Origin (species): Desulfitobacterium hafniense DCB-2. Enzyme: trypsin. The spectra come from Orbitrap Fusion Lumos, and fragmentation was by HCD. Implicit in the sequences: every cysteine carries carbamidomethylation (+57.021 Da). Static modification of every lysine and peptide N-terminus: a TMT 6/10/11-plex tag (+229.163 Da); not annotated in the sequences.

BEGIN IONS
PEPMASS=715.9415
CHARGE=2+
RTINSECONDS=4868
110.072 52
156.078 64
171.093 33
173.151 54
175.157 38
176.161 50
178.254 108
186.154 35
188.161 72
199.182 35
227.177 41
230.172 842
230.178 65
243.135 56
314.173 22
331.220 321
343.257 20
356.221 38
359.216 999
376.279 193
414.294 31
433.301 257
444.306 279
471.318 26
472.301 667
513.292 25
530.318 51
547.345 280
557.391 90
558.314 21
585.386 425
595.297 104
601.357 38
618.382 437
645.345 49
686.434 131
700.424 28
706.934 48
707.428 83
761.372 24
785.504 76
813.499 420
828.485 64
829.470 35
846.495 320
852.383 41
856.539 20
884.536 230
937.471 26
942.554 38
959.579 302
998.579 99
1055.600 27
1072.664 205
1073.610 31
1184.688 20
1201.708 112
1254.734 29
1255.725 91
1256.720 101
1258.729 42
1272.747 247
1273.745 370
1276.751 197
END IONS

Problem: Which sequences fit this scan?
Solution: EIIEVANGK, probability 99%

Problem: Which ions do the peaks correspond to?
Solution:
y1	376.279
y2	433.301
y3	547.345
y4	618.382
y6	846.495
y7	959.579
y8	1072.664
b1	359.216
b2	472.301
b3	585.386
b5	813.499
b6	884.536
b7	998.579
b8	1055.600
y3-NH3	530.318
y4-NH3	601.357
y5-NH3	700.424
y6-H2O	828.485
y6-NH3	829.470
y7-NH3	942.554
a1	331.220
a2	444.306
a3	557.391
a5	785.504
a6	856.539
precursor-H2O^2+	706.934
precursor-NH3^2+	707.428
internal II-CO	199.182
internal II	227.177
internal IE	243.135
internal IIE	356.221
whole tag	230.172

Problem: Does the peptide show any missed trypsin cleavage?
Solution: There are none.

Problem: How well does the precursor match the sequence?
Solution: From the calculated m/z, 715.9346, an error of +9.7 ppm follows.